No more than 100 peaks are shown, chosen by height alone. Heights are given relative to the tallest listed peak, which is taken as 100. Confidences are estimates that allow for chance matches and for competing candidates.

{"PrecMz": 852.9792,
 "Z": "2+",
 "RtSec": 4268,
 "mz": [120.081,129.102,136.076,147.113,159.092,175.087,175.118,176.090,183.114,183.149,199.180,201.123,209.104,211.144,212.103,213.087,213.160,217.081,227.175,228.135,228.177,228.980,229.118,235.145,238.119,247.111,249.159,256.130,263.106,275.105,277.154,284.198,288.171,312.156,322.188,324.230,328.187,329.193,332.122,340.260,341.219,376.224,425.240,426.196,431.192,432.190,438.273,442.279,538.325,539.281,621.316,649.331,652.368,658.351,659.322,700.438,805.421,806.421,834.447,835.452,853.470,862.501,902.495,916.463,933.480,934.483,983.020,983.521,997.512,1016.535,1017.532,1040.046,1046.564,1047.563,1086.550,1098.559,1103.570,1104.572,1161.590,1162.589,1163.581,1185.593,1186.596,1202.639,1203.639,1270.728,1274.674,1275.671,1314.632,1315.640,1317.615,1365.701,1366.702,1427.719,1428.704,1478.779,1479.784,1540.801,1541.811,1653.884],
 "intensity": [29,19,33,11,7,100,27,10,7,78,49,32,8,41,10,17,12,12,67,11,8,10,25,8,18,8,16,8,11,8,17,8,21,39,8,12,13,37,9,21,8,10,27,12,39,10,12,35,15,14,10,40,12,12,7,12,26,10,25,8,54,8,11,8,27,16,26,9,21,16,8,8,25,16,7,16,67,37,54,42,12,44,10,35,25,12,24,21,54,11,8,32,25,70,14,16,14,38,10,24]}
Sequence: LIIYVSNSDELGILR
Conf.: 99%
Mods: none; Chemical formula: C77H129N19O24; Calculated monoisotopic mass: 1703.9458 Da; Mass error: -1.1 ppm; Intensity explained: 24%; Bonds covered: 8 of 14; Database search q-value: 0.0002; Observed mass: 1703.944 Da
Peak identities:
y1: 175.12
y6: 700.44
y8: 902.50
y9: 1016.54
y10: 1103.57
y11: 1202.64
y12: 1365.70
y13: 1478.78
b2: 227.18
b3: 340.26
y10-NH3: 1086.55
a2: 199.18
LGI internal: 284.20
IYV internal: 376.22
Imm-Y: 136.08
b2 M+1: 228.18
y9 M+1: 1017.53
y10 M+1: 1104.57
y11 M+1: 1203.64
y12 M+1: 1366.70
y13 M+1: 1479.78

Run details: Sample details: organism: Metallosphaera javensis; material: whole cells; treatment: none (host monoculture). Enzyme: trypsin. Fragmentation was carried out by HCD, with Orbitrap Exploris 480 as the instrument.